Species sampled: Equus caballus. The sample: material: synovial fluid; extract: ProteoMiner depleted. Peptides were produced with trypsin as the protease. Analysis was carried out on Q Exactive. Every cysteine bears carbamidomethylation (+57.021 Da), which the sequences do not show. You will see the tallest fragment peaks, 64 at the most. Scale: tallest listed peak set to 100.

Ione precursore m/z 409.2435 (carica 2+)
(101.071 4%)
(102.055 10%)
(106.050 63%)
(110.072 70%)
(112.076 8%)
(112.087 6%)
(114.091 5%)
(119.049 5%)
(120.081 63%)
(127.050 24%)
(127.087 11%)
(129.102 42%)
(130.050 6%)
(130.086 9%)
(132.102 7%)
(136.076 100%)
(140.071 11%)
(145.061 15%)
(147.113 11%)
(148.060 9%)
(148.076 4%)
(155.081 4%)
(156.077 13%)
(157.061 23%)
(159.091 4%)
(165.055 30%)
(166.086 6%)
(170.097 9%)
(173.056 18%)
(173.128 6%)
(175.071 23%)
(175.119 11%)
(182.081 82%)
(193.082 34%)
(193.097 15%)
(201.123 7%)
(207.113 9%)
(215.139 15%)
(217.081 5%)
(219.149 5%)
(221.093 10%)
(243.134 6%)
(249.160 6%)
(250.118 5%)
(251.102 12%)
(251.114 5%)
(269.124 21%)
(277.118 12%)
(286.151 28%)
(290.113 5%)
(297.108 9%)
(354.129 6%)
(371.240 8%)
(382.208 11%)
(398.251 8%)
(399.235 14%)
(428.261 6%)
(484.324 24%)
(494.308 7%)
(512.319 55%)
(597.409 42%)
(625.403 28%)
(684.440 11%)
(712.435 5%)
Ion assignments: 106.050 y1 +S, 193.082 y2 +S, 286.151 b2 +ER, 399.235 b3 +I, 512.319 b4 +L, 625.403 b5 +L, 712.435 b6 +S, 175.071 y2-H2O, 269.124 b2-NH3, 382.208 b3-NH3, 494.308 b4-H2O, 102.055 a1, 371.240 a3, 484.324 a4, 597.409 a5, 684.440 a6, 112.087 imm(R-NH3)
Best hit: ERILLSS (strong)
Modifications: none
Calculated monoisotopic mass: 816.4705 Da
Bond coverage: 5 of 6
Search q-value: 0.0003
Termini: one end was not made by the enzyme